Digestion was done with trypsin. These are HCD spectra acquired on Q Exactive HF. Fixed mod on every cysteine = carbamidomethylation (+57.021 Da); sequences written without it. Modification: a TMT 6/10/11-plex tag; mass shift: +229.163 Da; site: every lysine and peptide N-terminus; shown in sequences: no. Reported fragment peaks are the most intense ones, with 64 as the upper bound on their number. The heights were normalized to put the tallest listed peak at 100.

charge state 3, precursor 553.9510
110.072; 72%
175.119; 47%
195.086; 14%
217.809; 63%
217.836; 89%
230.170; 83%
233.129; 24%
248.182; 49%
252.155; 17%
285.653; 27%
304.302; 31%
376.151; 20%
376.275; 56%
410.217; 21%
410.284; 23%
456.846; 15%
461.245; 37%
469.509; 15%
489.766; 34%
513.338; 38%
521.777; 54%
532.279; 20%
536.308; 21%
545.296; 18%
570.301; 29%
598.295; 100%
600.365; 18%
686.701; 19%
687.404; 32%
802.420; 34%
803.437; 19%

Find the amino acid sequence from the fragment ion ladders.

For precursor m/z 553.9510 and charge 3+: neutral mass 1658.831 Da.

With water plus a proton (19.018) as the starting point, the y ladder from the C-terminus reads:
y1 376.275: +357.257 = K(+229.16)
y2 513.338: +137.063 = H
y3 600.365: +87.027 = S
y4 687.404: +87.039 = S
y5 802.420: +115.016 = D
How far from the last y ion to MH+? 857.42 = a gap of unknown composition

Start at 1.007 (a proton) and follow the b series from the N-terminus:
b2 461.245: +460.238 = a mass that would fit A + C(+57.02), after taking off the terminal +229.16
b3 598.295: +137.050 = H

From b 598.295, y 802.420 and the neutral mass: 260.13 = a mass that would fit L/I + M(+15.99), or P + Y

What the steps support is <gap 460.238>H<gap 260.13>DSSHK; they leave the rest open.

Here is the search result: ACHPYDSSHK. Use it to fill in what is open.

460.238 Da is (+229.16)-AC(+57.02), whose residues add up to 460.231.
260.13 Da is PY, whose residues add up to 260.116.
Whole peptide: calculated 1658.824 Da, measured 1658.831.

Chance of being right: 99%
Assigned peaks: imm. H at 110.072, tag ion at 230.170, int PYD at 376.151, y1 at 376.275, b2 at 461.245, y2 at 513.338, a3 at 570.301, b3 at 598.295, y3 at 600.365, y4 at 687.404, y5 at 802.420